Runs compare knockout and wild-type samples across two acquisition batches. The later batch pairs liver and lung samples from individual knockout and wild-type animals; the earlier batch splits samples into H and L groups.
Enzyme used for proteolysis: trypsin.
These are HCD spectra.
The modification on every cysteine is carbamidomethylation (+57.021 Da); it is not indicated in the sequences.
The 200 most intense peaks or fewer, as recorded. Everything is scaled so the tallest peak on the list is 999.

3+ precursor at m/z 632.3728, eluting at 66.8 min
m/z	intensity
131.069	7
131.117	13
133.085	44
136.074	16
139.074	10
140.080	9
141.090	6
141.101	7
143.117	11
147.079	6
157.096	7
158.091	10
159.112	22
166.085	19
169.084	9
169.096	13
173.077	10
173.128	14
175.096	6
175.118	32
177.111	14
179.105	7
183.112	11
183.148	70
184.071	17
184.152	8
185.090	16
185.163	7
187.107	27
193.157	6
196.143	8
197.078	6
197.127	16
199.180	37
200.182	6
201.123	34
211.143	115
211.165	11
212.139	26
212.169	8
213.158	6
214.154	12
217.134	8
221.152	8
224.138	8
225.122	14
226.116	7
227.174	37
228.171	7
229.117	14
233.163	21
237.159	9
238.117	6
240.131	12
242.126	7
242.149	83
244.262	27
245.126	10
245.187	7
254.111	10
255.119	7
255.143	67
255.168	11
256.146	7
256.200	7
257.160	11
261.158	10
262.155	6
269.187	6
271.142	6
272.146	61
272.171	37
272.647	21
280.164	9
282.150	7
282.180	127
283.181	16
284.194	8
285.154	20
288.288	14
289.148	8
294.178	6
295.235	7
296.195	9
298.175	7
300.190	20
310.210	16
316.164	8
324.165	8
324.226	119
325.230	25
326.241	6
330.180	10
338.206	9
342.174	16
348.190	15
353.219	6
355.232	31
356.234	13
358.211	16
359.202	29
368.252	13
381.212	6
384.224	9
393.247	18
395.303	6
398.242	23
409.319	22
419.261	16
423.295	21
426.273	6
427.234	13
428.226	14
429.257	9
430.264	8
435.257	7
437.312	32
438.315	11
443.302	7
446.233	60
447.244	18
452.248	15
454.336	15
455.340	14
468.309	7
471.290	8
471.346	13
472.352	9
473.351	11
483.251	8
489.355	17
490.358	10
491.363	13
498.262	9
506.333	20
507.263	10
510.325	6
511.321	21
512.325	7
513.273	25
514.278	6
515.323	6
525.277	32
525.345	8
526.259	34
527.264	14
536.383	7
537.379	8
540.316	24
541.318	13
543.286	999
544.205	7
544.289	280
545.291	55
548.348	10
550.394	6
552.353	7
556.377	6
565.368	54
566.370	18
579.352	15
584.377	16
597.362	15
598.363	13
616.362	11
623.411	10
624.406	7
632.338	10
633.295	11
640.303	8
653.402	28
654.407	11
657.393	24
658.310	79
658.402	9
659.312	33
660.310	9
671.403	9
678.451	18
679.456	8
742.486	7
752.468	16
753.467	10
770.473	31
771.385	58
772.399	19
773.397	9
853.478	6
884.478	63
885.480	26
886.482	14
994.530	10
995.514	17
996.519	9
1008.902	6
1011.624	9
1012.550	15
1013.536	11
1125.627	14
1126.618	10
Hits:
#1 VSLFPLLLQLLDPSSPR [almost certain, 99%]
Modifications: none | Chemical formula: C89H147N21O24 | Calculated monoisotopic mass: 1894.0928 Da | Mass error: +2.0 ppm | Explained intensity: 71% | Cleavages seen: 13 of 16 | Order not fixed by the main ion series: V1-S2, F4-L6
Peak annotations:
157.096  int(PS-CO)
158.091  y1-NH3
159.112  a2
169.096  b2-H2O
173.128  int(SL-CO)
175.118  y1
183.112  int(SL-H2O)
183.148  int(PL-CO)
184.152  int(PL-CO) isotope
185.090  int(PS)
187.107  b2
199.180  int(LL-CO)
200.182  int(LL-CO) isotope
201.123  int(SL)
211.143  int(PL)
214.154  int(LQ-CO)
217.134  int(FP-CO)
227.174  int(LL)
229.117  int(LD)
233.163  int(LF-CO)
242.149  int(LQ)
245.126  int(FP)
255.143  y2-NH3
256.146  y2-NH3 isotope
261.158  int(LF)
272.146  y5++
272.171  y2
272.647  y5++ isotope
282.180  b3-H2O
283.181  b3-H2O isotope
300.190  b3
324.226  int(PLL)
325.230  int(PLL) isotope
330.180  int(SLF-H2O)
342.174  y3-NH3
348.190  int(SLF)
355.232  int(LLQ)
356.234  int(LLQ) isotope
358.211  int(LFP)
359.202  y3
428.226  y4-H2O
437.312  int(PLLL)
438.315  int(PLLL) isotope
446.233  y4
471.290  int(LFPL)
498.262  y9-NH3++
525.277  y5-H2O
526.259  y5-NH3
527.264  y5-NH3 isotope
543.286  y5
544.289  y5 isotope
545.291  y5 2nd isotope
565.368  int(PLLLQ)
566.370  int(PLLLQ) isotope
640.303  y6-H2O
657.393  b6
658.310  y6
658.402  b6 isotope
659.312  y6 isotope
660.310  y6 2nd isotope
678.451  int(PLLLQL)
679.456  int(PLLLQL) isotope
742.486  a7
752.468  b7-H2O
753.467  b7-H2O isotope
770.473  b7
771.385  y7
884.478  y8
885.480  y8 isotope
886.482  y8 2nd isotope
994.530  y9-H2O
995.514  y9-NH3
996.519  y9-NH3 isotope
1011.624  b9
1012.550  y9
1125.627  y10